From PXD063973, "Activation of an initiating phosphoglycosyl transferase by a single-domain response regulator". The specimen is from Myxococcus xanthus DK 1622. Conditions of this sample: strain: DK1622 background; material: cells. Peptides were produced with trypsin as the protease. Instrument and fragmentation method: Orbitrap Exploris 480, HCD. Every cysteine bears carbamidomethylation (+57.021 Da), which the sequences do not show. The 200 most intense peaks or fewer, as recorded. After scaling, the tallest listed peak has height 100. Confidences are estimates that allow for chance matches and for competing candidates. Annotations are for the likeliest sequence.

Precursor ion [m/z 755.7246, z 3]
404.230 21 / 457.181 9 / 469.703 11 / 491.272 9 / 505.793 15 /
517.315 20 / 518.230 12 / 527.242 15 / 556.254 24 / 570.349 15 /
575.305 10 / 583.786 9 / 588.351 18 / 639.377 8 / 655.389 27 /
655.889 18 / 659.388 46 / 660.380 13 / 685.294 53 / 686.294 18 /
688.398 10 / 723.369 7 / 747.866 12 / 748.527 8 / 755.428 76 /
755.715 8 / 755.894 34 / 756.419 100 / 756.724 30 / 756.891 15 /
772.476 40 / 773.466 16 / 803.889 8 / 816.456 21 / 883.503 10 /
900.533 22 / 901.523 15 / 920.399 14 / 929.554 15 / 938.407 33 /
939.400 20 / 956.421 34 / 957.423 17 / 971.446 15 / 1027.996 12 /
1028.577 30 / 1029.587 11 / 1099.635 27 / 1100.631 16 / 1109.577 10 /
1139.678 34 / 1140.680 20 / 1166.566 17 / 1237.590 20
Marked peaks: 404.23 -> y3, 517.32 -> y4, 588.35 -> y5, 659.39 -> y6, 772.48 -> y7, 900.53 -> y8, 1028.58 -> y9, 1099.64 -> y10, 655.39 -> y12^2+, 457.18 -> b4, 556.25 -> b5, 685.29 -> b6, 956.42 -> b9, 527.24 -> b10^2+, 1166.57 -> b11, 583.79 -> b11^2+, 1237.59 -> b12, 803.89 -> b15^2+, 883.50 -> y8-NH3, 938.41 -> b9-H2O, 469.70 -> b9-H2O^2+, 518.23 -> b10-H2O^2+, 655.89 -> y12^2+ M+1, 686.29 -> b6 M+1, 957.42 -> b9 M+1, 1029.59 -> y9 M+1, 1100.63 -> y10 M+1
Peptide candidates:
- DGHFVEPSSPLAQQLAALWAK	high
Formula: C104H157N27O30
Calculated monoisotopic mass: 2264.1590 Da
Precursor error: -3.1 ppm
Intensity explained: 51%
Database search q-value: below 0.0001
Protein: Non-ribosomal peptide synthetase/polyketide synthase (MXAN_3779, Q1D5W2)
Taxon: Myxococcus xanthus
Residues whose order the peaks leave open: D1-F4, P7-S9, W19-K21
Looks chimeric with: PEVLLSTATSQPLLQLEGLTR, 3+, precursor 756.09. Ions: 639.38 -> b6, 688.40 -> y6, 816.46 -> y7, 1139.68 -> y10